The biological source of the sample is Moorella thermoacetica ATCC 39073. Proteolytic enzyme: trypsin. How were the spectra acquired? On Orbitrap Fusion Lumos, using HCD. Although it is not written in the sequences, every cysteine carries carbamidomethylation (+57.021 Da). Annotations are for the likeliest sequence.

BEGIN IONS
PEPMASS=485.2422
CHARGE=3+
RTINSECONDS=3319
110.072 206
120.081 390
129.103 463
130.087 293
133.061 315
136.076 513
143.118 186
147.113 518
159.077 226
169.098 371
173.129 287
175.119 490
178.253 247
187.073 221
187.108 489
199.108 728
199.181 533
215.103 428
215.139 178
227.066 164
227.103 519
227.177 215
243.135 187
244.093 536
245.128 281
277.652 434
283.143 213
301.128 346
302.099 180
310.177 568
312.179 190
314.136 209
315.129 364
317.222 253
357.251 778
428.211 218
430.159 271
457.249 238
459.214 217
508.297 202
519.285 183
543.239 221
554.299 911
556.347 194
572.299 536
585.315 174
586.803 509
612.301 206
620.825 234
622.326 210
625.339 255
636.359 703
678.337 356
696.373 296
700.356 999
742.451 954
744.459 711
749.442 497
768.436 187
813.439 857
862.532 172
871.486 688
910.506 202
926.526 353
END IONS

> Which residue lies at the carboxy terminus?
Lysine (K).

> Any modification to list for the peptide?
No, nothing to report.

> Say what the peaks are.
y1 = 147.11, y2 = 310.18, y3 = 457.25, y4 = 554.30, y4(2+) = 277.65, y5 = 625.34, y6 = 696.37, y8 = 910.51, b2 = 244.09, y1-H2O = 129.10, y1-NH3 = 130.09, b2-NH3 = 227.07, immonium H = 110.07, immonium F = 120.08, immonium Y = 136.08

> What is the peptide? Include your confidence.
1) DQYHTIAAPFYK (99%)
Probable co-eluting peptide: VDADQLIQLM(ox)HR [z=3] - y1 = 175.12, b2 = 215.10, y2 = 312.18, y3 = 459.21, y4 = 572.30, y5 = 700.36, y6 = 813.44, y7 = 926.53